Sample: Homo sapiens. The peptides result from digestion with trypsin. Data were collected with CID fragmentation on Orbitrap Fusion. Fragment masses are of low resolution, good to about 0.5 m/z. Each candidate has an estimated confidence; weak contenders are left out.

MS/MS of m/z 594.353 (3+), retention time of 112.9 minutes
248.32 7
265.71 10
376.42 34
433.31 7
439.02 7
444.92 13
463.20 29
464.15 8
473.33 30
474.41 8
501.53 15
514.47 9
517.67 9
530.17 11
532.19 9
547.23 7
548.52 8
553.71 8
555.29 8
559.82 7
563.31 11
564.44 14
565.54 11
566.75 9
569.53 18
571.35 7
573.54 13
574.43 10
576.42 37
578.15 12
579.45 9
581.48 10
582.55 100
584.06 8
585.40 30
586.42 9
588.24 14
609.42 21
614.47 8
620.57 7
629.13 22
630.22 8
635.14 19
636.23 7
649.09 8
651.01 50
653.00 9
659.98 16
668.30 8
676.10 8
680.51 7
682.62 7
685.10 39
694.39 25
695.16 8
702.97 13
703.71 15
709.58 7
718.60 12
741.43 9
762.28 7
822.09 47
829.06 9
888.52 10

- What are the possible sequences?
  (tmt)-IDLK(ac)FIDTTSK(tmt)
ID confidence: 0.98

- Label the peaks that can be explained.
  376.42 [y1], 463.20 [y2], 564.44 [y3], 571.35 [b3], 741.43 [b4], 888.52 [b5], 444.92 [b5^2], 501.53 [b6^2], 609.42 [b8^2], 659.98 [b9^2], 703.71 [b10^2], 651.01 [b9-H2O^2], 464.15 [y2 13C]

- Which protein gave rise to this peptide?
  Large ribosomal subunit protein uL3 (RPL3, P39023), residues 363 to 373.